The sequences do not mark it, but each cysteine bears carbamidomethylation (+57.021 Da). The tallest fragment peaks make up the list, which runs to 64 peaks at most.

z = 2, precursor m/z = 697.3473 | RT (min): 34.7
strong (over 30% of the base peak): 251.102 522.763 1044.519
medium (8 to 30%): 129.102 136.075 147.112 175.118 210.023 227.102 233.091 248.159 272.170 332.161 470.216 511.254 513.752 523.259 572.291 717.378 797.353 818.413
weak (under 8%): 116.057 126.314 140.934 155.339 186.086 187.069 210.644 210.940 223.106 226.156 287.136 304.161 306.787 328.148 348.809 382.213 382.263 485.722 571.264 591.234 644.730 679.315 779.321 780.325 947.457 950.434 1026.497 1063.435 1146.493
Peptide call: YSVPETPKEDTK
Confidence in the match: 99%
Alternative assignments: none close
Modified residues: none | Calculated monoisotopic mass: 1392.6773 Da | Precursor mass error: +2.0 ppm | Bond coverage: 7 of 11 | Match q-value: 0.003 | Protein match: VHS domain-containing protein (AXG93_3005s1230, A0A176WLE0) | Organism: Marchantia polymorpha | Measured neutral mass: 1392.680 Da | Order not fixed by the main ion series: Y1-S2, P7-D10
Labelled peaks: 147.112 is y1, 248.159 is y2, 717.378 is y6, 818.413 is y7, 947.457 is y8, 1044.519 is y9, 522.763 is y9^2+, 572.291 is y10^2+, 251.102 is b2, 129.102 is y1-18, 1026.497 is y9-18, 513.752 is y9-18^2+, 233.091 is b2-18, 332.161 is b3-18, 223.106 is a2, 226.156 is int PK, 227.102 is int PE, 328.148 is int PET, 136.075 is imm Y

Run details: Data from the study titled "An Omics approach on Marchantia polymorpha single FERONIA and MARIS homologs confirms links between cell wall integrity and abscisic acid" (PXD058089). This one is from Marchantia polymorpha. Conditions of this sample: run type: fraction series; material: thallus with rhizoids; pooled conditions: Tak-1, Tak-2, Mpfer-1, Mpmri-1; extract: strong cation exchange fractionation; fraction: SCX fraction 5. Protein cleavage by trypsin. Spectra were recorded on Q Exactive Plus using HCD fragmentation.